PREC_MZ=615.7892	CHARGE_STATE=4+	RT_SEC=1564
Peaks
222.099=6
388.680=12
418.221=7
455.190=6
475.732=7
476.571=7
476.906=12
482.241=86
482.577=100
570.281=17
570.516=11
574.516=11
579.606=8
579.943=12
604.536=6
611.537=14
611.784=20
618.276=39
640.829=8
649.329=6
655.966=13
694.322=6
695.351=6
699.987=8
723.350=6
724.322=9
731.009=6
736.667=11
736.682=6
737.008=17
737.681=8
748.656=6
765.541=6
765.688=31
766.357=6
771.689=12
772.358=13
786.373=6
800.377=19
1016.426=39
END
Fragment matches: [(724.322, "y6"), (482.241, "y12^3+"), (1016.426, "b9"), (800.377, "b14^2+"), (579.606, "b15^3+"), (655.966, "b17^3+"), (736.682, "b19^3+"), (765.688, "b20^3+"), (611.537, "prec-17^4+"), (482.577, "y12^3+ isotope"), (579.943, "b15^3+ isotope"), (611.784, "prec-17^4+ isotope")]
Best match: SGMARDWPDARGIWHNDNKSF [90%]
Modifications: none; Elemental formula: C107H154N34O32S; Error: +3.6 ppm; Explained intensity: 57%; Bonds covered: 6 of 20; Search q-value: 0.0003; Organism: Mus musculus; Precursor neutral mass: 2459.128 Da; Residues the ladder does not order: S1-D9, A10-W14, N16-D17, N18-K19

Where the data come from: Sample origin: Mus musculus. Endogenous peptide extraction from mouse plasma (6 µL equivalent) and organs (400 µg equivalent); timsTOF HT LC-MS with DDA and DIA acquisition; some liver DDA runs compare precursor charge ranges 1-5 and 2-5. Which protease was used? None; the peptides were measured undigested. Mass spectrometer used: timsTOF HT.